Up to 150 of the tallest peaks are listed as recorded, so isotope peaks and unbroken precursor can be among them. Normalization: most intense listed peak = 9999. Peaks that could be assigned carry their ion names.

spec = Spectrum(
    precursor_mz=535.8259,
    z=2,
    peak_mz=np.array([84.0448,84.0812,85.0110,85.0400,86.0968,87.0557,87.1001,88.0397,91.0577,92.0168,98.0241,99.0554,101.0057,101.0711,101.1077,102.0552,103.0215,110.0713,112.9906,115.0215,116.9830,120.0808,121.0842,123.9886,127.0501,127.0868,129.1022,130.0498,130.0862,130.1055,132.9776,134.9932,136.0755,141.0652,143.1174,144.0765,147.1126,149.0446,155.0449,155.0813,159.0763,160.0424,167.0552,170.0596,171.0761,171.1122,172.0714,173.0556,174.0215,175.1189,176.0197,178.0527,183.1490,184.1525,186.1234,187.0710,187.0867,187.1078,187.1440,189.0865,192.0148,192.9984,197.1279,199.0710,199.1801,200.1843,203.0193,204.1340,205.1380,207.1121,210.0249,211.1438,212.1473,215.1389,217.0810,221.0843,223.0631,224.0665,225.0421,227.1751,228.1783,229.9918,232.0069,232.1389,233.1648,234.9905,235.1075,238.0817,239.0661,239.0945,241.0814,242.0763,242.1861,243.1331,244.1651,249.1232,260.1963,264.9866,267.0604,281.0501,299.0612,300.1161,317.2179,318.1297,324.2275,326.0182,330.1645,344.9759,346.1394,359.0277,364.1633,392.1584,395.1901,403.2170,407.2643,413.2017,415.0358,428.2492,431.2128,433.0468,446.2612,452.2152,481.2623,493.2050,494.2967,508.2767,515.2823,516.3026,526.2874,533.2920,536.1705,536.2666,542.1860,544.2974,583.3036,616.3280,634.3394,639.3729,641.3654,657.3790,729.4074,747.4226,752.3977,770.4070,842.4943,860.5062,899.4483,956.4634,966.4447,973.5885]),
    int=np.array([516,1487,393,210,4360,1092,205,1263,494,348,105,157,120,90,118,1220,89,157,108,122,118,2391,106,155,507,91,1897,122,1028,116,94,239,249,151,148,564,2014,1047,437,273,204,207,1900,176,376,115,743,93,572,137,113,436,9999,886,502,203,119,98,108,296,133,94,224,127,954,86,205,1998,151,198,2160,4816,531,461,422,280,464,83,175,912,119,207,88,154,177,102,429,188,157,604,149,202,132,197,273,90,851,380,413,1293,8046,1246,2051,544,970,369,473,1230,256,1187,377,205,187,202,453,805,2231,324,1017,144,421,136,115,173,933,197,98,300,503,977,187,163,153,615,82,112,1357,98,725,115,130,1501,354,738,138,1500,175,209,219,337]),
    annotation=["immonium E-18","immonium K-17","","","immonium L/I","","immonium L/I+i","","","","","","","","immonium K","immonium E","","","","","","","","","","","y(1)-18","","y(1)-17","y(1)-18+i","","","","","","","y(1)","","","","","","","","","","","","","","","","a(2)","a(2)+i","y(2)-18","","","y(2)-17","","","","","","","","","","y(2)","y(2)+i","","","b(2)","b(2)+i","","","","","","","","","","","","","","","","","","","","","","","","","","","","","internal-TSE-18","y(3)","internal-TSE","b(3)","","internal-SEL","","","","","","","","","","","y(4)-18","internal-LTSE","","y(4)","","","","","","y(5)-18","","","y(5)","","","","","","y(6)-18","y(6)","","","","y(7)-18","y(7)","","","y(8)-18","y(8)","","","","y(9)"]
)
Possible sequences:
- PIILTSELGK - 99%
Monoisotopic mass: 1069.6383 Da
Explained intensity: 46%
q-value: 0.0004
Source protein: Interleukin-36 gamma (IL36G, Q9NZH8)
Residues: 148-157
Organism: Homo sapiens
Neutral mass: 1069.637 Da
Cleavage: one end was not made by the enzyme
Residues whose order the peaks leave open: none

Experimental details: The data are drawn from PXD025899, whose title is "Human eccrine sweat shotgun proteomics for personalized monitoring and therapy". This one is from Homo sapiens. Experimental condition: material: eccrine sweat; clinical group: healthy. Cleavage enzyme: trypsin. The mass spectrometer used for acquisition was Q Exactive Plus. Where isotope peaks gave a fragment's charge, it was converted to its singly charged m/z.